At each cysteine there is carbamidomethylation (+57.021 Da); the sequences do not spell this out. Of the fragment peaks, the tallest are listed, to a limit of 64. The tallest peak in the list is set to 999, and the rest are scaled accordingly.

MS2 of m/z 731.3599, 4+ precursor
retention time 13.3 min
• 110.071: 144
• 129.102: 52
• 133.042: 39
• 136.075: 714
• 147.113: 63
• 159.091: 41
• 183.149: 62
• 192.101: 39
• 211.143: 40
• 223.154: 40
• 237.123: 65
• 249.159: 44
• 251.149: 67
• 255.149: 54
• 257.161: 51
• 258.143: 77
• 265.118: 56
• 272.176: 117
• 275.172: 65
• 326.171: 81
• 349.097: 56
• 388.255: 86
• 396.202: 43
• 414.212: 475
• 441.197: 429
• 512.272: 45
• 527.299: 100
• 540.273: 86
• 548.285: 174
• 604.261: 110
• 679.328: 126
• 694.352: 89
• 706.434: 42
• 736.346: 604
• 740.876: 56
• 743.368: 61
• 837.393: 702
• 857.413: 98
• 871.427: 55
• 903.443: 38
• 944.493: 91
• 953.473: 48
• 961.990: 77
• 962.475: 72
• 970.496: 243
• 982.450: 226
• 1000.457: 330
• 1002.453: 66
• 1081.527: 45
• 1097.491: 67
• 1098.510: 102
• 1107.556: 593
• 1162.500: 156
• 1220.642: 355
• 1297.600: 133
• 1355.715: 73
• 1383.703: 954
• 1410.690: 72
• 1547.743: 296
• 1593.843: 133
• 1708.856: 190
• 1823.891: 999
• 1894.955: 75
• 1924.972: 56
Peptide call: LYHITDQVHLYPIDDVYTGMCLQK
Assignment confidence: high, 99%
PTMs: only the fixed ones
Monoisotopic mass: 2921.4092 Da
Precursor error: +0.4 ppm
Cleavages seen: 20 of 23
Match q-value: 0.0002
Residues whose order the peaks leave open: L1-H3, T5-D6
Annotation: 110.071 -> Imm-H | 129.102 -> y1-H2O+ | 133.042 -> Imm-C(cam) | 136.075 -> Imm-Y | 147.113 -> y1+ | 183.149 -> int(PI-CO) | 211.143 -> int(PI) | 223.154 -> int(HI-CO) | 237.123 -> int(YT-CO) | 249.159 -> a2+ | 251.149 -> int(HI) | 255.149 -> b4-H2O++ | 257.161 -> y2-H2O+ | 258.143 -> y2-NH3+ | 265.118 -> int(YT) | 275.172 -> y2+ | 326.171 -> int(PID) | 349.097 -> int(GMC) | 388.255 -> y3+ | 396.202 -> b3-H2O+ | 414.212 -> b3+ | 441.197 -> int(PIDD) | 527.299 -> b4+ | 548.285 -> y4+ | 679.328 -> y5+ | 736.346 -> y6+ | 740.876 -> b12++ | 743.368 -> b6+ | 837.393 -> y7+ | 871.427 -> b7+ | 903.443 -> b15-H2O++ | 953.473 -> b8-NH3+ | 961.990 -> b16++ | 970.496 -> b8+ | 982.450 -> y8-H2O+ | 1000.457 -> y8+ | 1081.527 -> y9-H2O+ | 1107.556 -> b9+ | 1220.642 -> b10+ | 1355.715 -> a11+ | 1383.703 -> b11+ | 1593.843 -> b13+ | 1708.856 -> b14+ | 1823.891 -> b15+

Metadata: Recorded for this sample: material: cells. The proteins had been digested by trypsin. The instrument used was Orbitrap Fusion Lumos.